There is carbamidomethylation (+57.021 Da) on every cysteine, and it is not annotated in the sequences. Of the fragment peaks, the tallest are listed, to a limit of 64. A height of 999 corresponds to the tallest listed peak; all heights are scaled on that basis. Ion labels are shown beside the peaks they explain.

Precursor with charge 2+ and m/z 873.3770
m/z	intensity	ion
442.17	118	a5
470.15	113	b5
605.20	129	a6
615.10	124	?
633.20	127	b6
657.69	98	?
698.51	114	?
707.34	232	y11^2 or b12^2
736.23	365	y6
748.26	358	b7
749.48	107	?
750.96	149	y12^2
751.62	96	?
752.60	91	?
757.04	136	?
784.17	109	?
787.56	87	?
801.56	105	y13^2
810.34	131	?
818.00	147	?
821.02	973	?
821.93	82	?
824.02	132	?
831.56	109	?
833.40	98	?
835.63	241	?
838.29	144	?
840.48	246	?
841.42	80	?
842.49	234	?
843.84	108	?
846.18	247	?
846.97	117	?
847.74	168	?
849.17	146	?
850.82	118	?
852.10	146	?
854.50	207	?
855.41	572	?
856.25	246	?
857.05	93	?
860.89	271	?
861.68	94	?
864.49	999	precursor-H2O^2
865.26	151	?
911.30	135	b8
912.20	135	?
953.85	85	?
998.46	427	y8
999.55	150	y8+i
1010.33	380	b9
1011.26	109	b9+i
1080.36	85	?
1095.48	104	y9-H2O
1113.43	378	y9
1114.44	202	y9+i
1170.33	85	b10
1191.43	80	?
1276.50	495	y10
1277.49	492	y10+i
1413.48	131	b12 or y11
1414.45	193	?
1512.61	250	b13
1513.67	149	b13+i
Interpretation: GSTSHYDYVCNEVSK
Posterior probability: 0.99
Formula: C73H108N20O28S
Share of listed intensity explained: 47%
Protein: 6,7-dimethyl-8-ribityllumazine synthase (ribH, A0AAC9QWF5)
Residues: 84-98
Organism: Eubacterium limosum
Neutral mass: 1744.739 Da

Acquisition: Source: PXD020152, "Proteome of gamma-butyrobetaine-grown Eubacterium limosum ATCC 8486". The sample is from Eubacterium limosum. Digestion: trypsin. Acquisition instrument: Orbitrap Fusion. Fragment masses are of low resolution, good to about 0.5 m/z.